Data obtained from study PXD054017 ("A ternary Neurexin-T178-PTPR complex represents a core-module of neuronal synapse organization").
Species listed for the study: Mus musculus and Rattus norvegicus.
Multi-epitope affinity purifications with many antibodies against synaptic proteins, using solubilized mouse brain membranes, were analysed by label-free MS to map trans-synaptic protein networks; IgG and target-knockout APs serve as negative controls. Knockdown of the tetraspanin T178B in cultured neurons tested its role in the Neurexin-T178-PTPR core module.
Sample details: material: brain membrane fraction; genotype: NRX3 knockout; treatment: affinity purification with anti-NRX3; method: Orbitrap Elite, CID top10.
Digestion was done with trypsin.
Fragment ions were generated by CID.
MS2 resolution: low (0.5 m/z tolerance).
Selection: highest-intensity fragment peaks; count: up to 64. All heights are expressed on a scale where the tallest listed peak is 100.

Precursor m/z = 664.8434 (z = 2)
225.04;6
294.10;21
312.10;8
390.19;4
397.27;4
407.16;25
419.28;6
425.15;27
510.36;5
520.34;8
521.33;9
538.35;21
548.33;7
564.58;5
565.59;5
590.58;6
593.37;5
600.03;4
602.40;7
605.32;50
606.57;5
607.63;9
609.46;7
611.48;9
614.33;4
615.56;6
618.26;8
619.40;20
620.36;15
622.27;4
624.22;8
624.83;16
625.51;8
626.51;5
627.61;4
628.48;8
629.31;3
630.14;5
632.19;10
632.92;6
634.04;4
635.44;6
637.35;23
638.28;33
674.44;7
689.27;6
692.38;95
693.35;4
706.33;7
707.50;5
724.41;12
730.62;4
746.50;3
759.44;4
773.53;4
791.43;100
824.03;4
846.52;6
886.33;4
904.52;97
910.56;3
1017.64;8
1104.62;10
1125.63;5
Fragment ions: y5 = 419.28, y6 = 548.33, y7 = 605.32, y8 = 692.38, y9 = 791.43, y10 = 904.52, y11 = 1017.64, b3 = 312.10, b4 = 425.15, b5 = 538.35, b6 = 637.35, b7 = 724.41, b9 = 910.56, b12 = 1125.63, b2-H2O = 225.04, b3-H2O = 294.10, b4-H2O = 407.16, b5-H2O = 520.34, b5-NH3 = 521.33, b6-H2O = 619.40, b7-H2O = 706.33, a4 = 397.27, a5 = 510.36, a6 = 609.46, y8 13C = 693.35
Putative peptide: NQS[-18.0106]IIVSGESGAGK (prob. 40%)
Observed mass: 1327.672 Da